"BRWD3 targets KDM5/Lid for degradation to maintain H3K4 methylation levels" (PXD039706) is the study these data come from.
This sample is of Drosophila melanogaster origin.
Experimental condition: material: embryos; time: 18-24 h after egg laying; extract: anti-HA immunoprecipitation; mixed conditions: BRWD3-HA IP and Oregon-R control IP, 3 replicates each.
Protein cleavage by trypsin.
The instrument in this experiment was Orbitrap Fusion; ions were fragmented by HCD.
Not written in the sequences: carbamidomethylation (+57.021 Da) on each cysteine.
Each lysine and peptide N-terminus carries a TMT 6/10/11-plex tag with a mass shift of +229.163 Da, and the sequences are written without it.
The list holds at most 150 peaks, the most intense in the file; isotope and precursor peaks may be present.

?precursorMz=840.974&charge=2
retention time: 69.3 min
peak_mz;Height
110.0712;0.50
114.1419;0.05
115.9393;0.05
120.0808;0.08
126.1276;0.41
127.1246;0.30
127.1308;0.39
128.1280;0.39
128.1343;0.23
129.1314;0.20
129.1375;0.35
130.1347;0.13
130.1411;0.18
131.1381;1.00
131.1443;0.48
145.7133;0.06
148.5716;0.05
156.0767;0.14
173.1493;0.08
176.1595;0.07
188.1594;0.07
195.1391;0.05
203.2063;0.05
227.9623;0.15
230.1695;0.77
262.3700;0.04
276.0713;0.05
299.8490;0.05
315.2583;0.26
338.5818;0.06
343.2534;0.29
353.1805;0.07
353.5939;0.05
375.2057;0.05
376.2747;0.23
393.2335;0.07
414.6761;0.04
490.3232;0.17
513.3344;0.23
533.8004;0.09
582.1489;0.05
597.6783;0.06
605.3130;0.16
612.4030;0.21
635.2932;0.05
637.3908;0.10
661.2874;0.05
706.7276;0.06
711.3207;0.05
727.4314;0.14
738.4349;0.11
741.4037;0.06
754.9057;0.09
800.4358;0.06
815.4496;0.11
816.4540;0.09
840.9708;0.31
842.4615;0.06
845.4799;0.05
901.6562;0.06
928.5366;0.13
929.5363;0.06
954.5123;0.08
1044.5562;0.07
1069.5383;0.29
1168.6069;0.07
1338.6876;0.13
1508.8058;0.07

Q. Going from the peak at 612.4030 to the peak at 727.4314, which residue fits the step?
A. The gap is 115.0284, which matches aspartate (D), residue mass 115.0269.

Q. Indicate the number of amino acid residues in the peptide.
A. Its length is 10 residues.

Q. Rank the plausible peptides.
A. IFFTTDDVHK
Estimated probability: 99%

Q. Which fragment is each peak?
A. 131.14 -> reporter ion | 230.17 -> intact tag | 110.07 -> H immonium | 131.14 -> reporter ion | 126.13 -> reporter ion | 128.13 -> reporter ion | 127.13 -> reporter ion | 129.14 -> reporter ion | 840.97 -> precursor(2+) | 127.12 -> reporter ion | 343.25 -> b1 | 1069.54 -> b7 | 315.26 -> a1 | 376.27 -> y1 | 513.33 -> y2 | 128.13 -> reporter ion | 612.40 -> y3 | 129.13 -> reporter ion | 130.14 -> reporter ion | 490.32 -> b2 | 727.43 -> y4 | 1338.69 -> y9 | 130.13 -> reporter ion | 738.43 -> b4 | 637.39 -> b3 | 120.08 -> F immonium | 954.51 -> b6 | 1044.56 -> y7 | 1168.61 -> b8

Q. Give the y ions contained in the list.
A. y1, y2, y3, y4, y7 and y9.

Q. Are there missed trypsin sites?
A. Zero missed sites.

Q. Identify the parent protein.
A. Protein mesh (mesh, Q0KHY3), residues 531 to 540.